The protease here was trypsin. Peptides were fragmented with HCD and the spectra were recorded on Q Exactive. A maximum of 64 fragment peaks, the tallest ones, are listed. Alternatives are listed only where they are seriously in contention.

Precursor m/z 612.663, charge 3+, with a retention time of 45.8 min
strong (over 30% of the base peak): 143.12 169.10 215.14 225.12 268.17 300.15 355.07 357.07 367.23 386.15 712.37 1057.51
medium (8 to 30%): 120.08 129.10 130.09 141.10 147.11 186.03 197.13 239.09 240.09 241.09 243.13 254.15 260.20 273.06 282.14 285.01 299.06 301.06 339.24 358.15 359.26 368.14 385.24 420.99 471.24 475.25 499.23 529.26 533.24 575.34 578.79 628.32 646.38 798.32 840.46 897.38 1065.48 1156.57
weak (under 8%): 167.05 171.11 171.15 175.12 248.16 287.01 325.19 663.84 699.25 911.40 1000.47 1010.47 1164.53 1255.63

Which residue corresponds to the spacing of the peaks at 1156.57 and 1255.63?
Taking the difference yields 99.06, in agreement with valine (V), residue mass 99.07.

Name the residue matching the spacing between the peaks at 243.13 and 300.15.
Between the peaks lies a gap of 57.02, matching glycine (G), for which the residue mass is 57.02.

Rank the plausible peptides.
ELGIPAVVGC[Carbamidomethyl]GHATDVLK
Confidence: 0.99

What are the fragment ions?
ion	m/z
y1-H2O	129.10
y1-NH3	130.09
y1	147.11
a2	215.14
b2-H2O	225.12
b2	243.13
y2	260.20
GIP internal	268.17
b3-H2O	282.14
b3	300.15
y3	359.26
PAVV internal	367.23
y10++	529.26
y5	575.34
y11++	578.79
y12++	628.32
y6	646.38
y13++	663.84
y14++	712.37
y8	840.46
y9	1000.47
y10	1057.51
y11	1156.57
y12	1255.63

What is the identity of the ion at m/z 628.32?
m/z 628.32 is assigned as y12++, that is, the last 12 residues (VVGCGHATDVLK), charge 2+.

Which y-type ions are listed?
y1, y2, y3, y5, y6, y8, y9, y10, y11, y12, y13 and y14.